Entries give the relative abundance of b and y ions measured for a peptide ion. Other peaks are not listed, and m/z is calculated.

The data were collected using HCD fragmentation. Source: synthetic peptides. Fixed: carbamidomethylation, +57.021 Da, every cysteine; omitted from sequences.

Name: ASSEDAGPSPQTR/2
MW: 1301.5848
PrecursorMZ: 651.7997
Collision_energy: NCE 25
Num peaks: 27
159.076 4 b2
175.119 4 y1
246.108 2 b3
276.167 6 y2
343.185 2 y6++
371.696 2 y7++
375.151 6 b4
404.225 1 y3
407.214 1 y8++
464.728 2 y9++
490.178 17 b5
501.278 31 y4
529.249 2 y10++
561.215 17 b6
572.765 17 y11++
588.310 4 y5
616.281 5 y12++
618.237 20 b7
685.363 81 y6
742.384 100 y7
802.321 8 b9
813.421 35 y8
928.448 30 y9
1027.433 2 b11
1057.491 5 y10
1128.480 1 b12
1144.523 5 y11

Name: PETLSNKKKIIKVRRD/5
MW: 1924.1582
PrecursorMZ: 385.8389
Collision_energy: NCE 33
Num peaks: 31
134.045 2 y1
227.103 59 b2
262.836 1 y6+++
273.161 5 y4++
290.146 4 y2
300.531 2 y7+++
328.150 71 b3
337.209 42 y5++
342.870 3 b9+++
343.229 2 y8+++
385.928 7 y9+++
393.751 93 y6++
428.626 19 y10+++
441.234 12 b4
450.293 76 y7++
460.957 24 b12+++
466.640 24 y11+++
495.651 100 y12+++
513.801 2 b9++
514.340 83 y8++
533.346 25 y13+++
545.315 2 y4
567.028 7 y14+++
578.388 75 y9++
626.885 1 b11++
642.435 21 y10++
673.410 2 y5
690.932 3 b12++
699.457 7 y11++
742.973 11 y12++
786.494 2 y6

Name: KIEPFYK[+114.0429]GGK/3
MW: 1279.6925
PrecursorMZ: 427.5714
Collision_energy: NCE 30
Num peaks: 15
147.113 30 y1
204.134 22 y2
242.186 7 b2
261.156 100 y3
333.682 5 y5++
371.229 41 b3
407.216 4 y6++
455.743 9 y7++
468.282 45 b4
503.294 81 y4
615.350 40 b5
666.357 60 y5
778.413 8 b6
813.425 7 y6
910.478 7 y7

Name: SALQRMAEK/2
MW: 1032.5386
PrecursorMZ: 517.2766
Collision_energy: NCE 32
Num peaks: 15
147.113 100 y1
159.076 37 b2
272.160 11 b3
276.155 16 y2
347.193 11 y3
438.242 58 y7++
444.224 11 b8++
473.761 32 y8++
478.233 5 y4
556.320 16 b5
634.334 21 y5
687.361 16 b6
762.393 47 y6
875.477 42 y7
887.440 79 b8

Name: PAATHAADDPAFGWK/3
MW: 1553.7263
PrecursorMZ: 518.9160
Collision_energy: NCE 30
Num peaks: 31
147.113 19 y1
169.097 20 b2
239.624 77 b5++
275.143 56 b6++
310.661 18 b7++
333.192 11 y2
341.182 4 b4
353.190 26 y6++
368.175 22 b8++
390.214 27 y3
425.688 69 b9++
474.215 14 b10++
478.241 21 b5
509.733 11 b11++
537.282 27 y4
549.278 5 b6
607.783 26 y11++
611.778 4 b13++
620.315 2 b7
658.307 9 y12++
693.826 21 y13++
705.372 100 y6
729.344 56 y14++
735.342 5 b8
820.399 18 y7
850.369 26 b9
935.426 32 y8
1006.463 40 y9
1018.459 9 b11
1077.500 23 y10
1222.549 5 b13

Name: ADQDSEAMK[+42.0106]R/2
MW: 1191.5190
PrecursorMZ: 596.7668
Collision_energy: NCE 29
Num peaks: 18
175.119 21 y1
187.071 30 b2
315.130 17 b3
345.224 28 y2
382.192 2 y6++
430.157 15 b4
476.265 46 y3
503.735 14 y8++
517.189 4 b5
547.302 81 y4
561.248 3 y9++
646.231 3 b6
676.345 45 y5
717.269 3 b7
763.377 90 y6
878.404 100 y7
1006.462 16 y8
1121.489 2 y9

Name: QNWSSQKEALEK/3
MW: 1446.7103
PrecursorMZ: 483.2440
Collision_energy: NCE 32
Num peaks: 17
147.113 100 y1
243.109 7 b2
276.155 29 y2
359.211 8 y6++
389.239 18 y3
423.240 4 y7++
460.277 38 y4
466.756 43 y8++
510.272 77 y9++
589.319 60 y5
603.312 26 y10++
660.333 9 y11++
717.414 39 y6
731.311 4 b6
845.473 10 y7
932.505 10 y8
1019.537 17 y9

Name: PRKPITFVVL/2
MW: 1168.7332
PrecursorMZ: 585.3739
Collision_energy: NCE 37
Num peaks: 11
132.102 38 y1
231.170 42 y2
347.224 9 b6++
382.256 5 b3
420.758 64 b7++
470.292 48 b8++
592.393 6 b5
693.441 13 b6
840.509 94 b7
939.577 100 b8
1038.646 11 b9

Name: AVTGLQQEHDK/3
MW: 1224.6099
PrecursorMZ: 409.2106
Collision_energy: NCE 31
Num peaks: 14
147.113 25 y1
171.113 100 b2
262.140 60 y2
272.160 34 b3
392.683 18 y6++
399.199 90 y3
449.225 40 y7++
477.736 55 y8++
528.241 94 y4
656.300 85 y5
784.358 90 y6
897.442 30 y7
954.464 34 y8
1055.512 1 y9

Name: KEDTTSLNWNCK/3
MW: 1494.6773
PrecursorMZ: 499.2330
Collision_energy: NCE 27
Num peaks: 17
147.113 5 y1
258.145 3 b2
304.136 6 y4++
307.143 17 y2
361.158 10 y5++
373.172 3 b3
417.700 5 y6++
421.186 39 y3
474.219 6 b4
575.267 8 b5
607.266 67 y4
662.299 68 b6
721.309 100 y5
775.383 24 b7
834.393 10 y6
889.426 12 b8
921.425 6 y7

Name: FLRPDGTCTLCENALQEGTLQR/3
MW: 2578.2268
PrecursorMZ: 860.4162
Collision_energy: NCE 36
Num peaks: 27
175.119 42 y1
261.160 9 b2
303.178 21 y2
394.208 10 b7++
416.262 19 y3
417.261 27 b3
517.309 12 y4
524.748 10 b9++
574.331 90 y5
581.290 6 b10++
629.341 53 b5
661.305 7 b11++
686.362 11 b6
703.373 83 y6
787.410 24 b7
818.366 20 b14++
831.432 100 y7
944.516 90 y8
947.440 15 b8
1015.553 41 y9
1048.488 38 b9
1129.596 34 y10
1161.572 35 b10
1258.639 22 y11
1321.603 9 b11
1418.669 22 y12
1450.645 10 b12

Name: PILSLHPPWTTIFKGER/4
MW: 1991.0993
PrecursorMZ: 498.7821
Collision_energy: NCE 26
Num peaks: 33
175.119 4 y1
211.144 20 b2
245.143 3 y4++
318.677 9 y5++
324.228 4 b3
331.205 14 b6++
361.183 14 y3
375.219 3 y6++
379.732 1 b7++
411.260 4 b4
412.224 3 y10+++
444.575 71 y11+++
476.267 1 y8++
489.278 13 y4
490.261 9 y12+++
524.344 4 b5
527.956 3 y13+++
556.967 15 y14+++
569.306 1 y9++
571.821 3 b10++
594.661 100 y15+++
617.833 20 y10++
622.345 4 b11++
632.356 24 y16+++
636.346 15 y5
661.403 18 b6
666.359 81 y11++
734.888 5 y12++
749.430 3 y6
834.946 5 y14++
850.478 1 y7
891.489 1 y15++
951.526 3 y8

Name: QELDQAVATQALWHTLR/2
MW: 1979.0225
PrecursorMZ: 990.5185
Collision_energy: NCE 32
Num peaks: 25
175.119 14 y1
258.108 30 b2
288.203 7 y2
371.193 15 b3
389.251 17 y3
486.219 12 b4
526.310 33 y4
598.830 2 y10++
614.278 5 b5
648.365 2 y11++
685.315 10 b6
712.389 32 y5
747.912 3 y13++
784.384 6 b7
825.473 16 y6
855.421 2 b8
896.510 22 y7
1024.569 23 y8
1125.616 49 y9
1155.564 2 b11
1196.653 100 y10
1295.722 54 y11
1366.759 40 y12
1494.818 13 y13
1609.844 14 y14

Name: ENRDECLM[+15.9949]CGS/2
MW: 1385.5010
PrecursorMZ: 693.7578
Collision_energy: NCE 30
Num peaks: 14
106.050 7 y1
163.071 9 y2
323.102 84 y3
400.194 9 b3
402.651 6 b6++
459.193 15 b7++
470.137 28 y4
515.221 10 b4
532.710 19 b8++
583.221 7 y5
644.263 32 b5
804.294 42 b6
917.378 83 b7
1064.414 100 b8